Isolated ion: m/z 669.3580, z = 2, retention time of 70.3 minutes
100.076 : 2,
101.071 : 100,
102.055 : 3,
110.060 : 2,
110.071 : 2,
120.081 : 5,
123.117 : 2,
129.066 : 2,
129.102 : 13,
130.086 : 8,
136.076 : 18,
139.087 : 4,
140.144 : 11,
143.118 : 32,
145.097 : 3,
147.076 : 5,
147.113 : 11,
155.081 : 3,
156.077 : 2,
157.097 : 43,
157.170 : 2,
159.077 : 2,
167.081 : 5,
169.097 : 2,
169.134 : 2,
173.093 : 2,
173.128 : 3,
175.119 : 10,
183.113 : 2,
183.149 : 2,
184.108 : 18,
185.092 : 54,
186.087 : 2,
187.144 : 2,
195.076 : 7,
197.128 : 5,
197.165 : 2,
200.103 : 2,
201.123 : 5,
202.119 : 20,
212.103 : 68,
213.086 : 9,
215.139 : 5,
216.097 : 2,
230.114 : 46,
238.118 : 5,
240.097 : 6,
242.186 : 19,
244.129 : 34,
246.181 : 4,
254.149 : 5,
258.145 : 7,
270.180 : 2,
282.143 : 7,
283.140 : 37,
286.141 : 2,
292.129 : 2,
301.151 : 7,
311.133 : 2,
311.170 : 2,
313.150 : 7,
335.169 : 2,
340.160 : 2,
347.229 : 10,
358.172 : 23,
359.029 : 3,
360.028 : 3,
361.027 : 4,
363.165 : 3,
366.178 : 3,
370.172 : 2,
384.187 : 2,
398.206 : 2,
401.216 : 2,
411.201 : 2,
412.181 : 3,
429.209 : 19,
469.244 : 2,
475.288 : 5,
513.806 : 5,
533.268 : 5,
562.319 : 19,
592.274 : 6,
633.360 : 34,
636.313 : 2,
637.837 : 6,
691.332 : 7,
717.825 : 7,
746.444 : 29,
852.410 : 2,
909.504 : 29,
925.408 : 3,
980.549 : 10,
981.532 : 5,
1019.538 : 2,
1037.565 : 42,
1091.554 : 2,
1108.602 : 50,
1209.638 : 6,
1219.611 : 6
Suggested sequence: [+57.0215]-ATAGAYIASQTVK (confidence 0.85)
Modifications: carbamidomethylation on the N-terminus
Backbone bonds with an ion: 12 of 12
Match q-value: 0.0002
Protein's organism: Homo sapiens
Observed mass: 1336.701 Da
Marked peaks: 101.071 a1 | 129.066 b1 | 129.102 y1-H2O | 130.086 y1-NH3 | 136.076 immonium Y | 145.097 internal TA-CO | 147.113 y1 | 155.081 internal TA-H2O | 159.077 internal AS | 173.093 internal TA | 173.128 internal TV-CO | 183.113 internal TV-H2O | 200.103 internal AGA | 201.123 internal TV | 202.119 a2 | 212.103 b2-H2O | 216.097 internal SQ | 230.114 b2 | 246.181 y2 | 283.140 b3-H2O | 292.129 internal GAY | 301.151 b3 | 340.160 b4-H2O | 347.229 y3 | 358.172 b4 | 363.165 internal AGAY | 401.216 a5 | 411.201 b5-H2O | 429.209 b5 | 475.288 y4 | 562.319 y5 | 592.274 b6 | 633.360 y6 | 746.444 y7 | 909.504 y8 | 980.549 y9 | 1037.565 y10 | 1108.602 y11 | 1209.638 y12

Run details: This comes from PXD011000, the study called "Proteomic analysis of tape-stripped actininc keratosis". The sample was taken from Homo sapiens. Experimental condition: material: skin stratum corneum (tape strip); clinical group: normal skin. The proteins had been digested by trypsin. Spectra were acquired by HCD fragmentation; the instrument was Q Exactive.